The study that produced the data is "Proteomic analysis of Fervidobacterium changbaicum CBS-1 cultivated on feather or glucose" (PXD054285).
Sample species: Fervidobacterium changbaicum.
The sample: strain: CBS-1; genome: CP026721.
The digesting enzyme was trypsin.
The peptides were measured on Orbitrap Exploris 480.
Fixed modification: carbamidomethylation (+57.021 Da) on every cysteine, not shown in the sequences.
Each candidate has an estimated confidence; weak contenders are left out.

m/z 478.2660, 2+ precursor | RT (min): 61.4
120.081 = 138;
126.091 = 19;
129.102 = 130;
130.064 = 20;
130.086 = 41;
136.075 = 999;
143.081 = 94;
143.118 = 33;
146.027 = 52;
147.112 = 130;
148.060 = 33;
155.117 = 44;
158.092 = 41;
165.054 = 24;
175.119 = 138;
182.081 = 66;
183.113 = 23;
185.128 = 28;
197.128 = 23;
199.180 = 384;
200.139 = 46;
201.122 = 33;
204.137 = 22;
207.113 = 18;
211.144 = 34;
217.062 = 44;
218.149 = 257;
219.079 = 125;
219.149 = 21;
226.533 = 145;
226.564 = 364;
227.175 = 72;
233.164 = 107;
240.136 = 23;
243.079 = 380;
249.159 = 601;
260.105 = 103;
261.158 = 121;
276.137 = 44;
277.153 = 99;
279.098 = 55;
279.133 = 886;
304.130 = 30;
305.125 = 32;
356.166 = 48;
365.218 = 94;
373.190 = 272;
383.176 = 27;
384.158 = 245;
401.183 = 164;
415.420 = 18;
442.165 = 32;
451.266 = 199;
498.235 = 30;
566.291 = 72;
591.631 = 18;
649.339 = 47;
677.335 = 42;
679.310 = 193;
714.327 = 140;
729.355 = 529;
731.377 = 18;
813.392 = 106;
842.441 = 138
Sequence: IIYDYLR
How sure: 0.95
Mods: none
Elemental formula: C46H70N10O12
Explained intensity: 30%
Bonds covered: 5 of 6
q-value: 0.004
Source protein: GGDEF domain-containing protein (CBS1_02110, A0ABX5QQD4)
Position in protein: 527-533
Protein's organism: Fervidobacterium changbaicum
Observed mass: 954.517 Da
Residues whose order the peaks leave open: Y5-L6
Peaks accounted for: 136.075 Y immonium; 158.092 y1-NH3; 175.119 y1; 199.180 a2; 227.175 b2; 451.266 y3; 566.291 y4; 729.355 y5; 842.441 y6